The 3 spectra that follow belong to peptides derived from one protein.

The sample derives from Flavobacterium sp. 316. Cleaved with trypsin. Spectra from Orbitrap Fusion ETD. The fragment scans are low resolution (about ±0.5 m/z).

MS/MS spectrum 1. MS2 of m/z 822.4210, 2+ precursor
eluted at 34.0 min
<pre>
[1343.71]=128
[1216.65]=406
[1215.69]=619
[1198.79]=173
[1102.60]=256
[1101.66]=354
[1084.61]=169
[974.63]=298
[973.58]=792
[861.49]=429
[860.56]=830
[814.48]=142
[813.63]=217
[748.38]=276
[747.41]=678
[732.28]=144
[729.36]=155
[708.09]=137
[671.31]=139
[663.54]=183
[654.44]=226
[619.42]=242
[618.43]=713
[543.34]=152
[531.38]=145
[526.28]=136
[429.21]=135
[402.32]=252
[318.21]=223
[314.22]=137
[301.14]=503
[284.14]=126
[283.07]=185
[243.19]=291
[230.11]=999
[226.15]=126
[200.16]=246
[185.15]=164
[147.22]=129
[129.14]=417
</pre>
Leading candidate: DNAQNQLLESERVK (confidence 0.99)
Marked peaks:
- 129.14: y1-H2O
- 147.22: y1
- 230.11: b2
- 283.07: b3-H2O
- 301.14: b3
- 402.32: y3
- 429.21: b4
- 526.28: b5-NH3
- 531.38: y4
- 543.34: b5
- 618.43: y5
- 619.42: y5 13C
- 663.54: y11-H2O++
- 671.31: b6
- 708.09: y12++
- 729.36: y6-H2O
- 747.41: y6
- 748.38: y6 13C
- 813.63: precursor-H2O++
- 860.56: y7
- 861.49: y7 13C
- 973.58: y8
- 974.63: y8 13C
- 1084.61: y9-NH3
- 1101.66: y9
- 1102.60: y9 13C
- 1215.69: y10
- 1216.65: y10 13C
- 1343.71: y11

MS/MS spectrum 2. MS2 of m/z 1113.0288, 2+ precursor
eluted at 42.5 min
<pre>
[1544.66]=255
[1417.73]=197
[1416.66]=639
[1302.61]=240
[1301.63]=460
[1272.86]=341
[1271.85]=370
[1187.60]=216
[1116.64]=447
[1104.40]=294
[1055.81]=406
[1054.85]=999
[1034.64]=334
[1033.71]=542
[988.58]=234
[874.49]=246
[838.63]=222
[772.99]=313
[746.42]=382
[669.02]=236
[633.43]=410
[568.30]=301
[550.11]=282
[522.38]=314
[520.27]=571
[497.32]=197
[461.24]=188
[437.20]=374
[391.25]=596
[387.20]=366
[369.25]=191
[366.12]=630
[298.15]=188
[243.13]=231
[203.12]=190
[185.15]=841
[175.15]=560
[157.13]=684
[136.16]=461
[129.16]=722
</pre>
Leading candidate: AISDYMKDNAQNQLLESER (confidence 0.99)
Marked peaks:
- 136.16: immonium Y
- 157.13: a2 or y1-H2O
- 175.15: y1
- 185.15: b2
- 369.25: b4-H2O
- 387.20: b4
- 391.25: y3
- 520.27: y4
- 550.11: b5 or y9-H2O++
- 633.43: y5
- 746.42: y6
- 772.99: y13++
- 838.63: y14++
- 874.49: y7
- 988.58: y8
- 1116.64: y9
- 1187.60: y10
- 1301.63: y11
- 1302.61: y11 13C
- 1416.66: y12
- 1417.73: y12 13C
- 1544.66: y13

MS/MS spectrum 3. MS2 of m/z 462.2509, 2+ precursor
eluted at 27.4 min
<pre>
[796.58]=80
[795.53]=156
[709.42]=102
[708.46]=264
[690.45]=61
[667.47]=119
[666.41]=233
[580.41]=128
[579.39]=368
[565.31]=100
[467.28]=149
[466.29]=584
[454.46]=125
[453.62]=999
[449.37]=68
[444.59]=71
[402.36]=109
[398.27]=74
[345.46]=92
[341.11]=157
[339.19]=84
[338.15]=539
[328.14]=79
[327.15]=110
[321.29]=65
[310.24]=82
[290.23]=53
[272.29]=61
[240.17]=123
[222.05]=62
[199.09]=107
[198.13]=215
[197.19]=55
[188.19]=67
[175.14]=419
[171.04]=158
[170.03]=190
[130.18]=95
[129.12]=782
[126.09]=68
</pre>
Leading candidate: QSELKYR (confidence 0.99)
Marked peaks:
- 175.14: y1
- 188.19: a2
- 198.13: b2-H2O
- 290.23: y4++
- 321.29: y2-NH3
- 327.15: b3-H2O
- 338.15: y2
- 398.27: y6++
- 449.37: y3-NH3
- 453.62: precursor-H2O++
- 466.29: y3
- 467.28: y3 13C
- 579.39: y4
- 580.41: y4 13C
- 690.45: y5-H2O
- 708.46: y5
- 709.42: y5 13C
- 795.53: y6
- 796.58: y6 13C

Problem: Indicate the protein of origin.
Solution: Gliding motility protein GldO (BB050_00766, A0A1G5KDD9, Flavobacterium anhuiense).

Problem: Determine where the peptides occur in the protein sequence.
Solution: QSELKYR (213-219), AISDYMKDNAQNQLLESER (296-314), DNAQNQLLESERVK (303-316).

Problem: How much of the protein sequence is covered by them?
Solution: 9% coverage, from 28 of 329 residues.